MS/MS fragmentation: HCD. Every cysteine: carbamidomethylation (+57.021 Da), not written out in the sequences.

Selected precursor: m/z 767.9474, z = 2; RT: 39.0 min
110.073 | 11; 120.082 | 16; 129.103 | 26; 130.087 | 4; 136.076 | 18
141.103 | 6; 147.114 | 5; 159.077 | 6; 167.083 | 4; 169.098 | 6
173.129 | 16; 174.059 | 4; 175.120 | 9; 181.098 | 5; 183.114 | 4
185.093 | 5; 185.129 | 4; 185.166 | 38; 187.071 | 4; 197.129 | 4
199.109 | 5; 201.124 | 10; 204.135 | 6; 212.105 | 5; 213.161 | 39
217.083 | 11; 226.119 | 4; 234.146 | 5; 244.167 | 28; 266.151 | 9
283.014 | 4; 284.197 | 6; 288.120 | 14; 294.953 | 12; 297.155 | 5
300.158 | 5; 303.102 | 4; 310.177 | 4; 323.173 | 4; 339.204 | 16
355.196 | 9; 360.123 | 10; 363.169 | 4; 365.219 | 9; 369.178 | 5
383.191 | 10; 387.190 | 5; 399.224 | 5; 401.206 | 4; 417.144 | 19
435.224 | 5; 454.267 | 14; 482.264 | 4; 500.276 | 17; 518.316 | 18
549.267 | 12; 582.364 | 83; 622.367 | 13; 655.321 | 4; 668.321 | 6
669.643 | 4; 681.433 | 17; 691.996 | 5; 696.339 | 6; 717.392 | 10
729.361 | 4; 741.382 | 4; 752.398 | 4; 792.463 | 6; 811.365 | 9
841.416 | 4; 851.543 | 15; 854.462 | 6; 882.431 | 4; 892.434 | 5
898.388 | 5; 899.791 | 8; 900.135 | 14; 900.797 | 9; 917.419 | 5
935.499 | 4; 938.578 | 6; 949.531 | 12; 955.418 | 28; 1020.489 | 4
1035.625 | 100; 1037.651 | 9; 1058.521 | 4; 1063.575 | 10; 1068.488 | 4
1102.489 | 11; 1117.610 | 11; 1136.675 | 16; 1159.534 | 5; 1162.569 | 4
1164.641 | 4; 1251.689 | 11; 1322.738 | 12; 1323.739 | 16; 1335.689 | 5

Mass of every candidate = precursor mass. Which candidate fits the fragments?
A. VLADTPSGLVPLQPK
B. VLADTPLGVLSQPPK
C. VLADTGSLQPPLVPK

A
b and y ions with a match: 16 for A, 12 for B and 11 for C.

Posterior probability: 0.99
Fragment annotation: 129.103 [y1-H2O], 130.087 [y1-NH3], 147.114 [y1], 159.077 [AD-CO internal], 167.083 [PS-H2O internal], 181.098 [TP-H2O internal], 185.093 [PS internal], 185.129 [LA internal], 185.166 [a2], 187.071 [AD internal], 197.129 [VP internal], 199.109 [TP internal], 213.161 [b2], 217.083 [DT internal], 226.119 [QP internal], 244.167 [y2], 284.197 [b3], 288.120 [ADT internal], 300.158 [LAD internal], 339.204 [PLQ internal], 355.196 [y3-NH3], 399.224 [b4], 401.206 [LADT internal], 454.267 [PSGLV internal], 482.264 [b5-H2O], 500.276 [b5], 518.316 [y10^2], 582.364 [y5], 681.433 [y6], 741.382 [b8], 851.543 [y8], 854.462 [b9], 938.578 [y9], 1035.625 [y10], 1136.675 [y11], 1322.738 [y13], 1323.739 [y13 M+1]